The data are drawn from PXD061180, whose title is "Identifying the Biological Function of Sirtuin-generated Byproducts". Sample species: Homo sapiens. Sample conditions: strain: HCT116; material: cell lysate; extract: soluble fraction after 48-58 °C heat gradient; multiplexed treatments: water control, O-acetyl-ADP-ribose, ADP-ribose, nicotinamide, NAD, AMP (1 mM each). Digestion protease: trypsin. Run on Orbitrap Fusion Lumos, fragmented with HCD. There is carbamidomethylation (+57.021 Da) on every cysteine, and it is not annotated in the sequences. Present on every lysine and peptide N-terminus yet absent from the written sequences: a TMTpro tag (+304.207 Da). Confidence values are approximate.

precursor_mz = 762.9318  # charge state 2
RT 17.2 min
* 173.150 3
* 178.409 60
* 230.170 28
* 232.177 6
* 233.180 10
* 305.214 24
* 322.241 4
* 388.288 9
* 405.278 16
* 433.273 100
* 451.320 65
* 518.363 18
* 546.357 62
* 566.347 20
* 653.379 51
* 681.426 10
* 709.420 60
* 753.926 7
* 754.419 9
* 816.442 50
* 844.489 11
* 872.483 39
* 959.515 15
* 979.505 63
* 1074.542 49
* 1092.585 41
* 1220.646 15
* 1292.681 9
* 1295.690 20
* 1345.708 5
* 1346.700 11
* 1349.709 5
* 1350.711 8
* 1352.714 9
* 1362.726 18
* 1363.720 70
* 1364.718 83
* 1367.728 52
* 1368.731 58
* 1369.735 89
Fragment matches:
y1+: 451.320
y2+: 566.347
y3+: 653.379
y4+: 816.442
y5+: 979.505
y6+: 1092.585
b1+: 433.273
b2+: 546.357
b3+: 709.420
b4+: 872.483
b5+: 959.515
b6+: 1074.542
a1+: 405.278
a2+: 518.363
a3+: 681.426
a4+: 844.489
precursor-H2O++: 753.926
precursor-NH3++: 754.419
intact tag: 305.214
Call: QIYYSDK (firm)
Chemical formula: C58[13C]14H111N11[15N]4O20; Explained intensity: 55%; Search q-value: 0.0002; Residues the ladder does not order: none